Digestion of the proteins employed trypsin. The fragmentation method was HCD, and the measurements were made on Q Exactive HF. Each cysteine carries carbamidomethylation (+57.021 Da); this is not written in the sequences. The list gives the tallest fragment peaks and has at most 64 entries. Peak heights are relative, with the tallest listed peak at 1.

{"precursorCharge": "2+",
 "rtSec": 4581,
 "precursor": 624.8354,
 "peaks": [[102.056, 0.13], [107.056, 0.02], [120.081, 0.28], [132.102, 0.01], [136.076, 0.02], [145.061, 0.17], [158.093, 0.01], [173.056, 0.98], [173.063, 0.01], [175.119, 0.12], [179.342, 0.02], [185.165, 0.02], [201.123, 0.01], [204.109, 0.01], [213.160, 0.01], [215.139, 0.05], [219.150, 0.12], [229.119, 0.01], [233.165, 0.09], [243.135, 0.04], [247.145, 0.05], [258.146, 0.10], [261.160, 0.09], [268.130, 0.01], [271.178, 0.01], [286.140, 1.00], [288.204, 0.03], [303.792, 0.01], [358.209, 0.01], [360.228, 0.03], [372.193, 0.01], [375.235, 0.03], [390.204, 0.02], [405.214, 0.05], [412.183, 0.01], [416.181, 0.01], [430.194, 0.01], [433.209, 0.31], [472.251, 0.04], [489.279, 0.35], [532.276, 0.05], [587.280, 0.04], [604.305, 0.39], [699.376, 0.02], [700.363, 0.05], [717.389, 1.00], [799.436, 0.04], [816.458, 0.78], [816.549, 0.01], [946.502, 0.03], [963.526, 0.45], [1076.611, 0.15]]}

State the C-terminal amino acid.
R, arginine.

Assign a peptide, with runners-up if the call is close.
#1 [+43.0058]-ELFVLDNSLR (prob. 90%)

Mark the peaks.
102.056: Imm-E; 120.081: Imm-F; 145.061: a1; 158.093: y1-NH3; 173.056: b1; 175.119: y1; 185.165: int VL-CO; 201.123: int SL; 213.160: int VL; 219.150: int FV-CO; 229.119: int LD; 233.165: int LF-CO; 247.145: int FV; 258.146: a2; 261.160: int LF; 268.130: b2-H2O; 271.178: y2-NH3; 286.140: b2; 288.204: y2; 358.209: y3-NH3; 360.228: int LFV; 375.235: y3; 405.214: a3; 430.194: int LDNS; 433.209: b3; 472.251: y4-NH3; 489.279: y4; 532.276: b4; 587.280: y5-NH3; 604.305: y5; 699.376: y6-H2O; 700.363: y6-NH3; 717.389: y6; 799.436: y7-NH3; 816.458: y7; 946.502: y8-NH3; 963.526: y8; 1076.611: y9

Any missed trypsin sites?
Zero.

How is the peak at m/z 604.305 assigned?
The annotation at m/z 604.305 is y5, which stands for the last 5 residues (DNSLR), charge 1+.